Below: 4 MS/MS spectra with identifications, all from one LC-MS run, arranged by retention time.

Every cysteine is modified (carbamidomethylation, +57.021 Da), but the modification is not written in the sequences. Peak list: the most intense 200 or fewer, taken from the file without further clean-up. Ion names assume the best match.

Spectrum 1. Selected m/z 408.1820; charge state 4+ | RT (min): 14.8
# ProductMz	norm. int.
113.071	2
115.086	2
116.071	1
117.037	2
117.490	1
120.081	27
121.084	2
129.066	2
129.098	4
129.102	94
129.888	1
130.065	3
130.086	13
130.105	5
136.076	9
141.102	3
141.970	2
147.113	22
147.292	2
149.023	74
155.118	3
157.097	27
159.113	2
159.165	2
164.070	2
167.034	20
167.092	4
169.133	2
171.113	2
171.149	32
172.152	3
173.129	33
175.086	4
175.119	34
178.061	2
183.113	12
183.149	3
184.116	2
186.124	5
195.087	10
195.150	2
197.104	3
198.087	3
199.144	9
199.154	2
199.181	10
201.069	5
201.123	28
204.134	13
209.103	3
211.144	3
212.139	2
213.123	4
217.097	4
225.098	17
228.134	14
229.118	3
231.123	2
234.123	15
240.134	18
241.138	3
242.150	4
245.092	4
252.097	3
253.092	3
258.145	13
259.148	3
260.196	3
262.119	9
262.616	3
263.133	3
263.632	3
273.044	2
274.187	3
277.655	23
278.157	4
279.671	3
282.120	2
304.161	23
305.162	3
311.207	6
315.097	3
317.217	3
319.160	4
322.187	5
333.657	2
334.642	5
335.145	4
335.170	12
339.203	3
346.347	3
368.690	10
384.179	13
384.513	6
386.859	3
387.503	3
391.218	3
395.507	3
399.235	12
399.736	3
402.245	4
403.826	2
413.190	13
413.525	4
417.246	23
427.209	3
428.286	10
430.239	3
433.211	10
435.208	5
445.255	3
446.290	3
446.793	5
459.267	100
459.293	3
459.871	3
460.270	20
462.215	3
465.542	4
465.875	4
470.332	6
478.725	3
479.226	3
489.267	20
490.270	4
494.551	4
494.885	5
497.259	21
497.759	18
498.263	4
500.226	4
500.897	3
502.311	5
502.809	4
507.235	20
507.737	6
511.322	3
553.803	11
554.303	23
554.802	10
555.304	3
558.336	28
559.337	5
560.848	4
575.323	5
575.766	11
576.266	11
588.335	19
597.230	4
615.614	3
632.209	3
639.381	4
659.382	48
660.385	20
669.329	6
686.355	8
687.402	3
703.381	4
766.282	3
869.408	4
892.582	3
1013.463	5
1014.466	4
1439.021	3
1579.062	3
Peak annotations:
175.119 y1
304.161 y2
417.246 y3
554.303 y4
277.655 y4^2
669.329 y5
335.170 y5^2
869.408 y7
435.208 y7^2
478.725 y8^2
1013.463 y9
507.235 y9^2
575.766 y10^2
384.179 y10^3
413.190 y11^3
462.215 y12^3
500.226 y13^3
399.235 y3-H2O
282.120 internal-SHG
120.081 immonium F
121.084 immonium F+i
278.157 y4^2+i
305.162 y2+i
384.513 y10^3+i
413.525 y11^3+i
479.226 y8^2+i
507.737 y9^2+i
555.304 y4+i
576.266 y10^2+i
1014.466 y9+i
Potential peptides: {"MNFSHGSAEDHIER": "secure, 99%"}
Molecular formula: C67H100N22O24S; Calculated monoisotopic mass: 1628.7002 Da; Protein: Pyruvate kinase (pykA, B6ERK0); Location: 37-50; Observed mass: 1628.699 Da

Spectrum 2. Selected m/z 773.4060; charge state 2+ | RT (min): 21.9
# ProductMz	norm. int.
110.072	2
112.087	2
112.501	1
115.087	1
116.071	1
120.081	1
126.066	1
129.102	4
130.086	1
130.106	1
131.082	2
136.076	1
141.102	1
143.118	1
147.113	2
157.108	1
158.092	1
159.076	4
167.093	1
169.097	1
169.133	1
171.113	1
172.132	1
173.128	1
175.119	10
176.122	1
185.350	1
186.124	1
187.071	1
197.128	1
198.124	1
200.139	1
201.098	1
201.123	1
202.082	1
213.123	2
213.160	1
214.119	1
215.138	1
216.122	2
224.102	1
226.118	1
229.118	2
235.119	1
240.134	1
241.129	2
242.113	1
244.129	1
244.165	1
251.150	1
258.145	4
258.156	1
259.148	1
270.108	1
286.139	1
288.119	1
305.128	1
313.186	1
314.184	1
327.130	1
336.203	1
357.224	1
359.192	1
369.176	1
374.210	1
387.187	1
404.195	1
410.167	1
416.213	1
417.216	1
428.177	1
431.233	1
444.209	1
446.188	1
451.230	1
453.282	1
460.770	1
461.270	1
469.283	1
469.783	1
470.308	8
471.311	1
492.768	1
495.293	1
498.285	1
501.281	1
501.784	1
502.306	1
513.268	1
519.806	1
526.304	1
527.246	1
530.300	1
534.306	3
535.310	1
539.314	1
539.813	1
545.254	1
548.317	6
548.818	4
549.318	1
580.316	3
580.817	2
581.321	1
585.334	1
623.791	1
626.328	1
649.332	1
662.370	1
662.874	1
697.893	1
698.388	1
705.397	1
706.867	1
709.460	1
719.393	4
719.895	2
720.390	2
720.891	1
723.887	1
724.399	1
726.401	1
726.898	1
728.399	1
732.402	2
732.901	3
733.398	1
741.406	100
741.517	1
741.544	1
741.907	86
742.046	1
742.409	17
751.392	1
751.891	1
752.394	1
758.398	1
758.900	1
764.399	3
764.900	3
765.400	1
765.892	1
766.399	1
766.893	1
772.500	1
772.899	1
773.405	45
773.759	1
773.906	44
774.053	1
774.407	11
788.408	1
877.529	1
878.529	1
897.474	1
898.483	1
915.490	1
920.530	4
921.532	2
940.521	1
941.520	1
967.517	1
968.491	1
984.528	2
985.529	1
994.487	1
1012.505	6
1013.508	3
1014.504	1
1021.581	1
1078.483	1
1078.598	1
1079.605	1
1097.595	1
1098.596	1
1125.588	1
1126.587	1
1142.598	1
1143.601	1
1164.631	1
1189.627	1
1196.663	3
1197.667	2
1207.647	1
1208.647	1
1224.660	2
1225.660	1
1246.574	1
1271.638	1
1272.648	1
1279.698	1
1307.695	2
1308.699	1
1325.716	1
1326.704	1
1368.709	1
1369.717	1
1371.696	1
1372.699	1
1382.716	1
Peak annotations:
175.119 y1
534.306 y4
649.332 y5
501.281 y8^2
580.316 y10^2
159.076 b2
258.145 b3
387.187 b4
444.209 b5
545.254 b6
897.474 b9
1012.505 b10
1125.588 b11
1224.660 b12
1371.696 b13
157.108 y1-H2O
158.092 y1-NH3
258.156 y2-CH4SO
305.128 y2-NH3
357.224 y3-CH4SO
404.195 y3-NH3
470.308 y4-CH4SO
585.334 y5-CH4SO
788.408 y6-NH3
984.528 y8-NH3
469.283 y8-CH4SO^2
492.768 y8-NH3^2
1142.598 y10-NH3
548.317 y10-CH4SO^2
1271.638 y11-NH3
240.134 b3-H2O
369.176 b4-H2O
527.246 b6-H2O
994.487 b10-H2O
1307.695 b13-CH4SO
131.082 a2
359.192 a4
416.213 a5
1097.595 a11
1196.663 a12
741.406 precursor-CH4SO^2
764.399 precursor-H2O^2
773.405 precursor^2
270.108 internal-EGT-H2O
286.139 internal-VEG
288.119 internal-EGT
112.087 immonium R-NH3
176.122 y1+i
259.148 b3+i
469.783 y8-CH4SO^2+i
471.311 y4-CH4SO+i
501.784 y8^2+i
535.310 y4+i
548.818 y10-CH4SO^2+i
549.318 y10-CH4SO^2+2i
580.817 y10^2+i
581.321 y10^2+2i
741.907 precursor-CH4SO^2+i
742.409 precursor-CH4SO^2+2i
764.900 precursor-H2O^2+i
765.400 precursor-H2O^2+2i
773.906 precursor^2+i
774.407 precursor^2+2i
898.483 b9+i
985.529 y8-NH3+i
1013.508 b10+i
1014.504 b10+2i
1098.596 a11+i
1126.587 b11+i
1143.601 y10-NH3+i
1197.667 a12+i
1225.660 b12+i
1272.648 y11-NH3+i
1308.699 b13-CH4SO+i
1372.699 b13+i
Potential peptides: {"SAVEGTPVRDLVM(+15.99)R": "probable, 90%"}
Molecular formula: C64H112N20O22S; Calculated monoisotopic mass: 1544.7981 Da; Protein: inorganic diphosphatase (ppaC, B6ES08); Location: 187-200; Observed mass: 1544.797 Da

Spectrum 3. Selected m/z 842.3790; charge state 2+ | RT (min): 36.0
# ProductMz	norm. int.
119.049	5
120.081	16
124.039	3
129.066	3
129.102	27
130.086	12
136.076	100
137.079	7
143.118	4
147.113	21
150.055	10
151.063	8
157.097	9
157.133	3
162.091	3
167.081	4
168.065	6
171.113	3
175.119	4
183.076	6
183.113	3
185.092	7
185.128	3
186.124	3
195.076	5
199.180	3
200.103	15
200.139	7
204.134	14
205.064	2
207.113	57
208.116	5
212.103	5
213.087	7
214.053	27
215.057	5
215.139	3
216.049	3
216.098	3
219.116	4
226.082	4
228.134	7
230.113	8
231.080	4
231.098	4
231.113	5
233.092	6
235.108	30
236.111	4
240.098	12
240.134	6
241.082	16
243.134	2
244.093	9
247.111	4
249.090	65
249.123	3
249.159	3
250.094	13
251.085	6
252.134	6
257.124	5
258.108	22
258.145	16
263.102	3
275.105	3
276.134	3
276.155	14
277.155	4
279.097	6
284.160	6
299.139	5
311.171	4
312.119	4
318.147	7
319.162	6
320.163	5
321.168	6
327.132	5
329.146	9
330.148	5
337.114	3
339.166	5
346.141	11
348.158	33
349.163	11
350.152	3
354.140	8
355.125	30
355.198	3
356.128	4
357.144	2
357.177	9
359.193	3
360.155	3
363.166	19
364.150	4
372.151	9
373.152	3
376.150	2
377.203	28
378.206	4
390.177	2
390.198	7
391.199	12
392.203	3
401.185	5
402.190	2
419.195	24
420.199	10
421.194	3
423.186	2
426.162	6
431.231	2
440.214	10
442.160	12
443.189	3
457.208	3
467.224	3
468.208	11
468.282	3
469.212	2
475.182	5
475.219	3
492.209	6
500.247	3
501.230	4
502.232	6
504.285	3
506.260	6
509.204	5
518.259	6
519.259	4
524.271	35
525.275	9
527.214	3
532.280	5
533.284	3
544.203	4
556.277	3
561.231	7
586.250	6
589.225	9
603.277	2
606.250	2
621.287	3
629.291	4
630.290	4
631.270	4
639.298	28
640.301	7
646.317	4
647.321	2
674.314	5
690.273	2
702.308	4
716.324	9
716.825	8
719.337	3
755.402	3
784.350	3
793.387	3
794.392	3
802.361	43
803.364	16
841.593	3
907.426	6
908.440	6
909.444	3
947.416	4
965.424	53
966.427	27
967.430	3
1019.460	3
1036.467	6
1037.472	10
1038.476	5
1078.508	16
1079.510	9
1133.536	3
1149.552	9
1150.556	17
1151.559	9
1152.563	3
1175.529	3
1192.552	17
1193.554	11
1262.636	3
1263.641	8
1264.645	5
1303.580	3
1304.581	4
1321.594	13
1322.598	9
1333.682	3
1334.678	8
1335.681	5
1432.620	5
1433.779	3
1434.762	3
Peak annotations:
147.113 y1
276.155 y2
377.203 y3
524.271 y4
639.298 y5
802.361 y6
965.424 y7
1078.508 y8
1192.552 y9
1321.594 y10
235.108 b2
363.166 b3
492.209 b4
606.250 b5
719.337 b6
129.102 y1-H2O
130.086 y1-NH3
258.145 y2-H2O
359.193 y3-H2O
506.260 y4-H2O
621.287 y5-H2O
784.350 y6-H2O
947.416 y7-H2O
1175.529 y9-NH3
1303.580 y10-H2O
1432.620 y11-NH3
716.324 y11-H2O^2
346.141 b3-NH3
475.182 b4-NH3
589.225 b5-NH3
702.308 b6-NH3
207.113 a2
200.103 internal-AQ
200.139 internal-NL-CO
213.087 internal-TE-H2O
216.098 internal-EN-CO
226.082 internal-EN-H2O
228.134 internal-NL
230.113 internal-QE-CO
231.098 internal-TE
231.113 internal-FT-H2O
240.098 internal-QE-H2O
244.093 internal-EN
249.123 internal-FT
249.159 internal-LY-CO
258.108 internal-QE
263.102 internal-DF
277.155 internal-LY
279.097 internal-YD
299.139 internal-YY-CO
327.132 internal-YY
329.146 internal-AQE
339.166 internal-ENL-H2O
354.140 internal-QEN-H2O
357.177 internal-ENL
364.150 internal-DFT
372.151 internal-QEN
391.199 internal-NLY
426.162 internal-YDF
442.160 internal-YYD
443.189 internal-AQEN
527.214 internal-YDFT
120.081 immonium F
136.076 immonium Y
137.079 immonium Y+i
208.116 a2+i
236.111 b2+i
373.152 internal-QEN+i
378.206 y3+i
392.203 internal-NLY+i
525.275 y4+i
640.301 y5+i
716.825 y11-H2O^2+i
803.364 y6+i
966.427 y7+i
967.430 y7+2i
1079.510 y8+i
1193.554 y9+i
1304.581 y10-H2O+i
1322.598 y10+i
Potential peptides: {"YAQENLYYDFTEK": "secure, 99%"}
Molecular formula: C78H106N16O26; Calculated monoisotopic mass: 1682.7464 Da; Protein: Lipoprotein (VSAL_I0132, B6EP90); Location: 108-120; Observed mass: 1682.743 Da

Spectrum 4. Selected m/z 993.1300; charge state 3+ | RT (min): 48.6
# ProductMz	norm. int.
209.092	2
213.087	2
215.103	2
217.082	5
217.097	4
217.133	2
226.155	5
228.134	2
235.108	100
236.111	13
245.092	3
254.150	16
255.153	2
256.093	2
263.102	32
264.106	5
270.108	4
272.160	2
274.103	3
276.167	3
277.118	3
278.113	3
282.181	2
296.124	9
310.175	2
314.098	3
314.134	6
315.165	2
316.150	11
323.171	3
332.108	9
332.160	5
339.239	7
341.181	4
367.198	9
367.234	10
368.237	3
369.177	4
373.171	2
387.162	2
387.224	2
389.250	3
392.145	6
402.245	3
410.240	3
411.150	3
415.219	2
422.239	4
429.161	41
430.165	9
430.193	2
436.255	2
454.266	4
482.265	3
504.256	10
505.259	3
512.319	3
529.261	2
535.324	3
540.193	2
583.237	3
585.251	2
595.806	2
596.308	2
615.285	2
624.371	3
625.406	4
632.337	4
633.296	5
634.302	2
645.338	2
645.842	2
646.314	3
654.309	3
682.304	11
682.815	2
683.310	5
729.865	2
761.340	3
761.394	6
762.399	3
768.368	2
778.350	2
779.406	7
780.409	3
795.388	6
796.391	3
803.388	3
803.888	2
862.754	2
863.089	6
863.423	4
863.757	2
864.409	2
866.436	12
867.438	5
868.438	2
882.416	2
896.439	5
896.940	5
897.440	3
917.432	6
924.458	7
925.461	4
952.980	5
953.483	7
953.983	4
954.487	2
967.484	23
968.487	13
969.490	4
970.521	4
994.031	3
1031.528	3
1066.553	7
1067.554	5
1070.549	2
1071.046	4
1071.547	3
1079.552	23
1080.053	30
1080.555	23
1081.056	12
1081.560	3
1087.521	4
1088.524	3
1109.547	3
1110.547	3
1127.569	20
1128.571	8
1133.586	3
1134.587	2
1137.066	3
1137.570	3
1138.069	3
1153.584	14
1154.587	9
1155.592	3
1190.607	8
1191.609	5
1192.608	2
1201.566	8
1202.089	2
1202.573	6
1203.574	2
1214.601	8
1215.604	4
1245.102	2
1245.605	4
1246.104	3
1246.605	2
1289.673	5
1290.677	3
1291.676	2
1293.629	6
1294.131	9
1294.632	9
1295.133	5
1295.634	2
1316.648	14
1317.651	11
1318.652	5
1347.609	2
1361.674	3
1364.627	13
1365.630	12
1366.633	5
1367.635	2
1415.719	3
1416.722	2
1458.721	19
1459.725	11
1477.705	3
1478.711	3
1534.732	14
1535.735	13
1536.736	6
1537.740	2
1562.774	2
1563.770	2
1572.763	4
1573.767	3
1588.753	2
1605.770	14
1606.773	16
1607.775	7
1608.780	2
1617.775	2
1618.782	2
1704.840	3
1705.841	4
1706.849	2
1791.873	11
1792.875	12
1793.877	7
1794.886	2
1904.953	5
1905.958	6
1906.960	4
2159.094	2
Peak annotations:
310.175 y2
367.198 y3
504.256 y4
633.296 y5
761.394 y6
924.458 y7
1087.521 y8
1201.566 y9
1364.627 y10
682.815 y10^2
1477.705 y11
1534.732 y12
1605.770 y13
803.388 y13^2
1704.840 y14
1791.873 y15
896.439 y15^2
1904.953 y16
952.980 y16^2
1079.552 y19^2
1137.066 y20^2
1245.102 y22^2
1293.629 y23^2
862.754 y23^3
263.102 b2
392.145 b3
615.285 y5-H2O
1347.609 y10-NH3
1588.753 y13-NH3
1070.549 y19-H2O^2
1071.046 y19-NH3^2
245.092 b2-H2O
235.108 a2
213.087 internal-DP
217.082 internal-SE
228.134 internal-VAG
254.150 internal-PGV
270.108 internal-DPG
277.118 internal-FE
278.113 internal-YN
296.124 internal-EPS-H2O
314.098 internal-SED-H2O
314.134 internal-EPS
315.165 internal-SVAG
332.108 internal-SED
367.234 internal-PGVI
369.177 internal-DPGV
429.161 internal-PSED
454.266 internal-PGVIS
583.237 internal-PSEDPG
236.111 a2+i
255.153 internal-PGV+i
264.106 b2+i
368.237 internal-PGVI+i
430.165 internal-PSED+i
505.259 y4+i
634.302 y5+i
762.399 y6+i
803.888 y13^2+i
863.089 y23^3+i
863.423 y23^3+2i
863.757 y23^3+3i
896.940 y15^2+i
897.440 y15^2+2i
925.461 y7+i
953.483 y16^2+i
953.983 y16^2+2i
954.487 y16^2+3i
1071.547 y19-NH3^2+i
1080.053 y19^2+i
1080.555 y19^2+2i
1081.056 y19^2+3i
1088.524 y8+i
1137.570 y20^2+i
1138.069 y20^2+2i
1202.573 y9+i
1203.574 y9+2i
1245.605 y22^2+i
1246.104 y22^2+2i
1246.605 y22^2+3i
1294.131 y23^2+i
1294.632 y23^2+2i
1295.133 y23^2+3i
1365.630 y10+i
1366.633 y10+2i
1367.635 y10+3i
1478.711 y11+i
1535.735 y12+i
1536.736 y12+2i
1537.740 y12+3i
1606.773 y13+i
1607.775 y13+2i
1608.780 y13+3i
1705.841 y14+i
1706.849 y14+2i
1792.875 y15+i
1793.877 y15+2i
1794.886 y15+3i
1905.958 y16+i
1906.960 y16+2i
Potential peptides: {"DFEPSEDPGVISVAGIYNYYKEHGYK": "probable, 90%"}
Molecular formula: C137H193N31O44; Calculated monoisotopic mass: 2976.3818 Da; Protein: Transaldolase (tal, B6ERE2); Location: 193-218; Observed mass: 2976.368 Da
Probable second peptide in the scan: KAAQILSEEYGVASDVYSVTSFNELTR/3 at m/z 993.17, with y2 276.167, y3 389.250, b5 512.319, b6 625.406, y5 632.337, y6 779.406, y7 866.436, y8 967.484, b9 970.521, y9 1066.553, b10 1133.586, y10 1153.584, b11 1190.607, b12 1289.673, y11 1316.648, y12 1415.719, b15 1562.774, y14 1617.775

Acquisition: Sample species: Aliivibrio salmonicida LFI1238. Sample details: strain: LFI1238; medium: minimal medium with 1% beta-chitin as sole carbon source; time: mid-exponential phase. The peptides come from proteins digested with trypsin. Fragmentation by HCD; spectra measured on Q Exactive.